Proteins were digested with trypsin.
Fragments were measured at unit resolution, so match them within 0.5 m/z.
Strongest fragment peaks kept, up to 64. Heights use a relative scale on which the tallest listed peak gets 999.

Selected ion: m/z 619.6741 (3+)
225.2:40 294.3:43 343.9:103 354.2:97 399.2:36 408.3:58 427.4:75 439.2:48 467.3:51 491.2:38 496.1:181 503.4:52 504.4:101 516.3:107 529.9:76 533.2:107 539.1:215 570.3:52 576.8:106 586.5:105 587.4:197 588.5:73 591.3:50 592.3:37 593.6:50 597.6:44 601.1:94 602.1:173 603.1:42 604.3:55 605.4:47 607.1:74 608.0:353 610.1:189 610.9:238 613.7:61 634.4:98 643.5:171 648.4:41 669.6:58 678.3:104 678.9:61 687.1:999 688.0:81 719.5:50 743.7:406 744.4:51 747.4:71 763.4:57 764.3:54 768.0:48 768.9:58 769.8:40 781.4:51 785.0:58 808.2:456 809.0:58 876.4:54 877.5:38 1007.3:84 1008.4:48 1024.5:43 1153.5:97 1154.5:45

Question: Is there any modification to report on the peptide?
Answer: No modification to report.

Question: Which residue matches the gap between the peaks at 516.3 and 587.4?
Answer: A residue mass of 71.0, that of alanine (A), matches the observed gap of 71.1.

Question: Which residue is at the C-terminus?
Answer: Arginine (R).

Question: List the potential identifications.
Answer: ELEISNLKDEVANVKR
Posterior probability: 99%
Not ruled out: none close

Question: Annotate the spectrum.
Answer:
- 225.2: b2-H2O+
- 294.3: y5++
- 343.9: y6++ or b6++
- 354.2: b3-H2O+
- 408.3: y7++
- 467.3: b4-H2O+
- 496.1: y13+++
- 516.3: y4+
- 529.9: y9++
- 539.1: y14+++
- 570.3: y5-NH3+
- 576.8: y15+++
- 586.5: b10++ or y10++
- 587.4: y5+
- 588.5: y5+ M+1
- 634.4: y11-H2O++
- 643.5: y11++
- 678.3: y12-H2O++ or y12-NH3++
- 687.1: y12++
- 743.7: y13++
- 781.4: b7-H2O+
- 808.2: y14++
- 1024.5: b9-H2O+
- 1153.5: b10-H2O+ or y10-H2O+

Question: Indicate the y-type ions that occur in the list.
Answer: y4, y5, y7, y9, y11, y12, y13, y14 and y15.

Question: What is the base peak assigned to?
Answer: m/z 687.1 is assigned as y12++, that is, the last 12 residues (SNLKDEVANVKR), charge 2+.

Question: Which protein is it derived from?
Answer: Golgi integral membrane protein 4 (CGI_10014123, K1PP50), residues 138 to 153 (shared; other genes: 2).

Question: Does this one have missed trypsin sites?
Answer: 2, located after K8 and K15.